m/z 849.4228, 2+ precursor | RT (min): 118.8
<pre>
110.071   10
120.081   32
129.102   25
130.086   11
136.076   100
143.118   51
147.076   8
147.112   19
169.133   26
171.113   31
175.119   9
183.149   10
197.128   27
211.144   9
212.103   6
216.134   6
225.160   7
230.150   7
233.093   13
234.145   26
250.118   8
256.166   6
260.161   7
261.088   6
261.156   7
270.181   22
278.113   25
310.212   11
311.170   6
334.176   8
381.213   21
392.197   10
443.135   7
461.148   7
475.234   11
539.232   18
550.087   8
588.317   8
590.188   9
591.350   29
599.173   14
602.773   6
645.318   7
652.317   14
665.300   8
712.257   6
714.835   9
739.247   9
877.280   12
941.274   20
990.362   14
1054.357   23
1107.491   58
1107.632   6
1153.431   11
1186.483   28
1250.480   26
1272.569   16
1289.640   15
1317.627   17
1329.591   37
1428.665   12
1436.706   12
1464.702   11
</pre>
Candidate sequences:
1) IGVVGPWTC[Carbamidomethyl]DPLFSK + a sodium ion in place of a proton (+21.982 Da) (site open) (strong)
Precursor neutral mass: 1696.831 Da
Marked peaks:
1107.491  b10+
143.118  a2+
1329.591  y11+
120.081  imm(F)
171.113  b2+
591.350  y5+
234.145  y2+
129.102  y1-H2O+
270.181  b3+
381.213  y3+
147.112  y1+
1317.627  b12+
1272.569  y10+
1289.640  a12+
1436.706  a13+
1428.665  y12+
1464.702  b13+
130.086  y1-NH3+
714.835  y12++
665.300  y11++
256.166  int. GVV
216.134  y2-H2O+

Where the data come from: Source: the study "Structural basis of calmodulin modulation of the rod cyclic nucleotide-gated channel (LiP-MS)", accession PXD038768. The sample was sourced from Bos taurus. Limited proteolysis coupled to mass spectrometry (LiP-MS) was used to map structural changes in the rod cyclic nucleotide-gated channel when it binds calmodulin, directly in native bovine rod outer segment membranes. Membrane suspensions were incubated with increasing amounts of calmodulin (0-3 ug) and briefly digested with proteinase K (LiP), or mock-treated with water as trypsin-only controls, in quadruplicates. Sample details: material: rod outer segment membranes. Proteins were subjected to digestion with trypsin. Run on Orbitrap Exploris 480, fragmented with HCD.